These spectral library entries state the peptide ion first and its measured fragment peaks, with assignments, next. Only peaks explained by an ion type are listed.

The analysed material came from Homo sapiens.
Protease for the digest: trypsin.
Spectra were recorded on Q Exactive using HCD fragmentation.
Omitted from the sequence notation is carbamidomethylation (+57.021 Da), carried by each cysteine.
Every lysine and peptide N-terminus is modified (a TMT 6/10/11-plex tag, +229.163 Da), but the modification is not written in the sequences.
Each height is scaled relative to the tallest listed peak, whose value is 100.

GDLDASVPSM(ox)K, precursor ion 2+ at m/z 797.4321
230.170	98	cleaved tag
287.191	7	b1
376.275	21	y1
402.219	21	b2
515.298	6	b3
610.338	12	y3
630.328	32	b4
643.399	48	y4-CH4SO
701.370	8	b5
707.395	10	y4
765.432	100	p-CH4SO++
788.399	28	b6
859.468	14	a7
887.465	26	b7
900.535	12	y7-CH4SO
Reliability: secure, 99%